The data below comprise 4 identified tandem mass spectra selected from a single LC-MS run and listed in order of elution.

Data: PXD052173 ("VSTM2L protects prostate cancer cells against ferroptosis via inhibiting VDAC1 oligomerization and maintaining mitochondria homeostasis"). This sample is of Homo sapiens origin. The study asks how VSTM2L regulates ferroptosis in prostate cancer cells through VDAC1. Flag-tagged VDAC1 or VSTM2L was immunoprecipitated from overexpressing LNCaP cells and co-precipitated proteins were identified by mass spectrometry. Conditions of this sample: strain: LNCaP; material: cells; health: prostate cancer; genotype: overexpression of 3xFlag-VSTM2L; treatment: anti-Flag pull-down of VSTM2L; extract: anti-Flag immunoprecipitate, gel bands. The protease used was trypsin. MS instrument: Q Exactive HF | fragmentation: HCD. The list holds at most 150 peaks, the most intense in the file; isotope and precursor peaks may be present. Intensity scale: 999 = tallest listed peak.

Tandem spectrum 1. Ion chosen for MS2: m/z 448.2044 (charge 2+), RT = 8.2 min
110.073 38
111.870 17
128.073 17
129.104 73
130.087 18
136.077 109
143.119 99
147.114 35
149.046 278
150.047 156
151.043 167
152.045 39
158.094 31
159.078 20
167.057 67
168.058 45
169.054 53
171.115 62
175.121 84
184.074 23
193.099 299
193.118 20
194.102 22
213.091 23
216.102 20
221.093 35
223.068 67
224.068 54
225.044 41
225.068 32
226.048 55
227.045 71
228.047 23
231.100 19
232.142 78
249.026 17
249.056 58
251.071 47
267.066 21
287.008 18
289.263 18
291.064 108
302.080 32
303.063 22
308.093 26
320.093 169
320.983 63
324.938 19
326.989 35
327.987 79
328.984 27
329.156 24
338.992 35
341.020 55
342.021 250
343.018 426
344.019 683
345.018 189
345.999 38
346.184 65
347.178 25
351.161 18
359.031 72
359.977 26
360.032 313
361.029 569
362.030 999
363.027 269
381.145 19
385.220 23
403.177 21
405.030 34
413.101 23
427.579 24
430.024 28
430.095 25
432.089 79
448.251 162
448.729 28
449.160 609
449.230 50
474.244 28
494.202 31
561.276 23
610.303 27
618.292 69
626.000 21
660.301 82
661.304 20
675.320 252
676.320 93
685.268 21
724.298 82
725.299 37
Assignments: y1 = 175.121, y2 = 232.142, y4 = 346.184, y5 = 474.244, y6 = 561.276, y7 = 618.292, y8 = 675.320, b2 = 221.093, y1-NH3 = 158.094, y4-NH3 = 329.156, a2 = 193.099, imm Y = 136.077, a2 isotope = 194.102, y8 isotope = 676.320
Proposed sequence: GYGGSQGGGR 90%

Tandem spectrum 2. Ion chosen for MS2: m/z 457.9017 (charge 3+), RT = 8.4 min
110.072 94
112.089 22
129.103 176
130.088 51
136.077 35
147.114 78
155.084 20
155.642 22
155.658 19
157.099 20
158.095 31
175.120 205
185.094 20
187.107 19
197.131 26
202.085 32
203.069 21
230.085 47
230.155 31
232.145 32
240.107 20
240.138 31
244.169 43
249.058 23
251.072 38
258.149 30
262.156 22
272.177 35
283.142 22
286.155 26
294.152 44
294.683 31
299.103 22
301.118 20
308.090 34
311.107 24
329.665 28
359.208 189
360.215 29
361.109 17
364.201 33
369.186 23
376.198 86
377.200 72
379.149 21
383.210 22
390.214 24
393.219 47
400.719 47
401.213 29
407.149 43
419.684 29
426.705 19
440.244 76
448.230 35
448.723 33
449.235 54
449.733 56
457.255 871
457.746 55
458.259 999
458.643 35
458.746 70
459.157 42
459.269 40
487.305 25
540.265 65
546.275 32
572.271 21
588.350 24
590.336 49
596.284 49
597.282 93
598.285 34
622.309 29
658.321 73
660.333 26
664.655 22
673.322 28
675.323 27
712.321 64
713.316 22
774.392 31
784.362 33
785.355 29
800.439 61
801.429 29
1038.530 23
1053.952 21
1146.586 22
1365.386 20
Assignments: y1 = 175.120, y2 = 262.156, y3 = 359.208, y4 = 487.305, y5 = 588.350, y5^2 = 294.683, y7 = 800.439, y7^2 = 400.719, y12^2 = 622.309, b3^2 = 157.099, b6 = 572.271, b8 = 784.362, y1-NH3 = 158.095, imm R-NH3 = 112.089, y3 isotope = 360.215
Proposed sequence: KPSDGSPDTKPSR 99%

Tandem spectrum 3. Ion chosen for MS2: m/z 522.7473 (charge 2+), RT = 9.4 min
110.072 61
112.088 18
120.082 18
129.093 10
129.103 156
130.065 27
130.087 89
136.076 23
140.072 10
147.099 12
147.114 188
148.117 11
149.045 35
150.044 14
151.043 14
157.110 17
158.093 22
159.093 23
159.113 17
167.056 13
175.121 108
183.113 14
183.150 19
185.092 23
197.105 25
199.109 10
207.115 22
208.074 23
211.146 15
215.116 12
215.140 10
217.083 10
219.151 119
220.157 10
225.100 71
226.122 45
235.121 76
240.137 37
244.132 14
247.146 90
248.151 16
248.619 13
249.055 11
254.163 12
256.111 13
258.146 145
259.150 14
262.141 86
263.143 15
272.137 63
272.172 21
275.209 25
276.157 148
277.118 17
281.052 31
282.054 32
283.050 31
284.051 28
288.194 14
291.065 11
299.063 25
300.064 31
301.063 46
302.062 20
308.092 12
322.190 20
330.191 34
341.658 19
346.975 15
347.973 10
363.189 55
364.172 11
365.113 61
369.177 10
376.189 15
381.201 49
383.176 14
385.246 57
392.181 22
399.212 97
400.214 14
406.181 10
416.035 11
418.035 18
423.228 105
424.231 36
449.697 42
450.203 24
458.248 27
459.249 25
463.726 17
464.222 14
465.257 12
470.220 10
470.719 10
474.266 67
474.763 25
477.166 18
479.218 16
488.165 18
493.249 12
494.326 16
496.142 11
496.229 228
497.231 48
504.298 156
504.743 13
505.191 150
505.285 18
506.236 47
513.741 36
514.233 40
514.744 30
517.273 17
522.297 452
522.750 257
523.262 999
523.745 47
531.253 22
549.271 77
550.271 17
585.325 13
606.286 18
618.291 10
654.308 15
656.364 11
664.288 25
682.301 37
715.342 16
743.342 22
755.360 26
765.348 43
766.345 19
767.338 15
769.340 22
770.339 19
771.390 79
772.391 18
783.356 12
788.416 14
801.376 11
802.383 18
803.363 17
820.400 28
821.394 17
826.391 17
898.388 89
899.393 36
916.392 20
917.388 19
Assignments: y1 = 147.114, y2 = 262.141, y3 = 363.189, y4 = 549.271, y5 = 664.288, y6 = 820.400, b2 = 225.100, b3 = 381.201, b4 = 496.229, b4^2 = 248.619, b5 = 682.301, b5^2 = 341.658, b6 = 783.356, b6^2 = 392.181, b7 = 898.388, b7^2 = 449.697, y1-H2O = 129.103, y1-NH3 = 130.087, y2-H2O = 244.132, y4-H2O = 531.253, y6-H2O = 802.383, y6-NH3 = 803.363, y7-H2O^2 = 470.220, b3-NH3 = 364.172, b6-H2O = 765.348, b6-H2O^2 = 383.176, a2 = 197.105, a6 = 755.360, p-H2O^2 = 513.741, p-NH3^2 = 514.233, p^2 = 522.750, imm H = 110.072, imm R-NH3 = 112.088, imm W = 159.093, y1 isotope = 148.117, y2 isotope = 263.143, b7^2 isotope = 450.203, y7-H2O^2 isotope = 470.719, b4 isotope = 497.231, y4 isotope = 550.271, b6-H2O isotope = 766.345, b7 isotope = 899.393
Proposed sequence: SHRDWTDK 99%

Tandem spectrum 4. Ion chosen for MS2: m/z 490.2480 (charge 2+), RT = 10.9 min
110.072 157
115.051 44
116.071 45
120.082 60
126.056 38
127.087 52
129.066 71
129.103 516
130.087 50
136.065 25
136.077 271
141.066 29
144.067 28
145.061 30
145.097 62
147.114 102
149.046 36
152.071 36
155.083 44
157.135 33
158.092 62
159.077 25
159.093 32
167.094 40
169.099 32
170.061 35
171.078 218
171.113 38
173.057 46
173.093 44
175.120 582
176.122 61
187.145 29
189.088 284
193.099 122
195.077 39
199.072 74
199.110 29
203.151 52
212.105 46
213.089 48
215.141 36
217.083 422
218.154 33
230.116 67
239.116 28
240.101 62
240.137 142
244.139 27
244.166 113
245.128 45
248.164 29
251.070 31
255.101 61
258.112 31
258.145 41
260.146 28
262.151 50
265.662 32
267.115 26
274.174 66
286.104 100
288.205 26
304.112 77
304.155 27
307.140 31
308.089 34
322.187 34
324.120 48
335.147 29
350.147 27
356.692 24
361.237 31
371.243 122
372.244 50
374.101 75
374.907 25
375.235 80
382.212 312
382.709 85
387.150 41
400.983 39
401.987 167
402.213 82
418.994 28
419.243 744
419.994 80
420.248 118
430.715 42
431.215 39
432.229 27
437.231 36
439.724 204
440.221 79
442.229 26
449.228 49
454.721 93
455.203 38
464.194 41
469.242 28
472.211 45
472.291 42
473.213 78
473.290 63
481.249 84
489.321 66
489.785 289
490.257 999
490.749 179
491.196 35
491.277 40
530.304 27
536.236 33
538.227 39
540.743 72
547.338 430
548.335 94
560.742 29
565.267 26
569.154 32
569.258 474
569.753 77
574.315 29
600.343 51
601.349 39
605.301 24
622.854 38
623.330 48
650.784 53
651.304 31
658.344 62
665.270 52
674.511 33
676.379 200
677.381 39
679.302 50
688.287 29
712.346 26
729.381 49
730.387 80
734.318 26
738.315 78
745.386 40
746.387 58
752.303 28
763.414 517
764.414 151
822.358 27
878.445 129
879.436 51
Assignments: y1 = 175.120, y2 = 322.187, y3 = 419.243, y4 = 547.338, y4^2 = 274.174, y5 = 676.379, y6 = 763.414, y6^2 = 382.212, y7 = 878.445, y7^2 = 439.724, b2 = 217.083, b3 = 304.112, y1-NH3 = 158.092, y3-NH3 = 402.213, y4-NH3 = 530.304, y4-NH3^2 = 265.662, y6-NH3 = 746.387, y7-H2O^2 = 430.715, b2-H2O = 199.072, b3-H2O = 286.104, a2 = 189.088, p-H2O^2 = 481.249, internal EK-H2O = 240.137, internal PF = 245.128, internal EK = 258.145, internal SEKP = 442.229, imm F = 120.082, y1 isotope = 176.122, y3 isotope = 420.248, y7-H2O^2 isotope = 431.215, y7^2 isotope = 440.221, y5 isotope = 677.381, y6 isotope = 764.414
Proposed sequence: TDSEKPFR 99%